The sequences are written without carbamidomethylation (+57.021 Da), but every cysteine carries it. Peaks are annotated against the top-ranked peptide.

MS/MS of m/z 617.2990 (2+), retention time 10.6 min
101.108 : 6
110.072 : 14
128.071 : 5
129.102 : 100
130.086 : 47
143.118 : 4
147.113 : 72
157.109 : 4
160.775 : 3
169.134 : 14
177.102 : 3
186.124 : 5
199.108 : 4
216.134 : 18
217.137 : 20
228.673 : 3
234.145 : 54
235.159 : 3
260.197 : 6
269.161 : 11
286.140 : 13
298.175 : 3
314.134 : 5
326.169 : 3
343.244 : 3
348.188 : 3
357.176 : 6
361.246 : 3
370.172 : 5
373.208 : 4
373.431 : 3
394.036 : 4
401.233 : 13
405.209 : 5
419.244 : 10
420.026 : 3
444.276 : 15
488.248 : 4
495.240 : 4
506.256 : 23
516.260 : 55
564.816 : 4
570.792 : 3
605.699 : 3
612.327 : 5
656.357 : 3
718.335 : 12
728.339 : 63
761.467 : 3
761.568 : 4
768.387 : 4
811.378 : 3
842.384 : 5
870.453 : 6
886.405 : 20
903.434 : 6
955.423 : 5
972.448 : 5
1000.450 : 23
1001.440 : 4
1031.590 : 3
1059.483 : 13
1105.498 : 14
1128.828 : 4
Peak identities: 101.11 imm. K, 129.10 y1-18, 130.09 y1-17, 147.11 y1, 216.13 y2-18, 217.14 a2, 234.15 y2, 314.13 int PDT, 348.19 y3, 401.23 b3, 405.21 y4, 488.25 y5-18, 495.24 y9^2+, 506.26 y5, 516.26 b4, 718.34 y7, 728.34 b6, 811.38 b7-18, 886.41 b8, 1000.45 b9
Best match: IMRDPDTGNSK
P(correct): 0.99
Could also be: none close
Theoretical neutral mass: 1232.5819 Da
Explained intensity: 69%
Bond coverage: 8 of 10
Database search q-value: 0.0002
Taxon: Mus musculus
Residues the ladder does not order: I1-M2, P5-D6

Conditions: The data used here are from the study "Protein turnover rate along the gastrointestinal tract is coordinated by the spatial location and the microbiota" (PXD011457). The material is from Mus musculus. Conditions of this sample: fraction: SAX fraction pH 11. Protease: trypsin. Fragment ions were generated by HCD.